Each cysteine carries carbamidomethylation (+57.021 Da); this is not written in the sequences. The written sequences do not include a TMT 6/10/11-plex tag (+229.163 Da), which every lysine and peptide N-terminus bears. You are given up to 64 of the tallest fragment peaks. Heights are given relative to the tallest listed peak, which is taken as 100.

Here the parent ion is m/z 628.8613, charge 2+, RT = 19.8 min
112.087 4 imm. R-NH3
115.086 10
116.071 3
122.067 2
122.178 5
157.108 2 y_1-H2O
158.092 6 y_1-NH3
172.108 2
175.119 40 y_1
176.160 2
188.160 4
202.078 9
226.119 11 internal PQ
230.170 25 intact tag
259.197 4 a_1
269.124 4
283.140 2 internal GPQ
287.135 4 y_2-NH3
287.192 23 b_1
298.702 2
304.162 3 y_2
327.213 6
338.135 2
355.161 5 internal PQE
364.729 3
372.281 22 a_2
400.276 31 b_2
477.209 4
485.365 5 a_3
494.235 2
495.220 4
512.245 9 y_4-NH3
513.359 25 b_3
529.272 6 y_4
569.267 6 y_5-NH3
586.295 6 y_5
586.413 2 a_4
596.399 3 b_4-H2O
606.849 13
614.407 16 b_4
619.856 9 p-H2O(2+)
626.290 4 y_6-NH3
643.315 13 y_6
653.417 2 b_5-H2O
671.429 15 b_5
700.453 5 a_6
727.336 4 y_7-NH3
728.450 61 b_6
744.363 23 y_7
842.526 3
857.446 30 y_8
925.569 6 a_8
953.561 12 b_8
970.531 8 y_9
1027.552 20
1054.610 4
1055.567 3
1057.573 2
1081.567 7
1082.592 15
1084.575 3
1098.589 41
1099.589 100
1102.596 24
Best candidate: GIITGGPQER (0.99)
Elemental formula: C51[13C]4H94N15[15N]O17
Calculated monoisotopic mass: 1255.7087 Da
Error: -0.6 ppm
Intensity explained: 60%
Bonds covered: 8 of 9
Observed mass: 1255.708 Da

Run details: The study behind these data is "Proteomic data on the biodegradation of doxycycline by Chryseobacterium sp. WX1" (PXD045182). The material is from Chryseobacterium sp. P567. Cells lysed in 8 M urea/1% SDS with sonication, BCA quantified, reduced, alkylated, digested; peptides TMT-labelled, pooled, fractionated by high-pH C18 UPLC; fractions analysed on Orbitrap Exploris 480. Digestion was done with trypsin. Spectra were recorded on Orbitrap Exploris 480 using HCD fragmentation.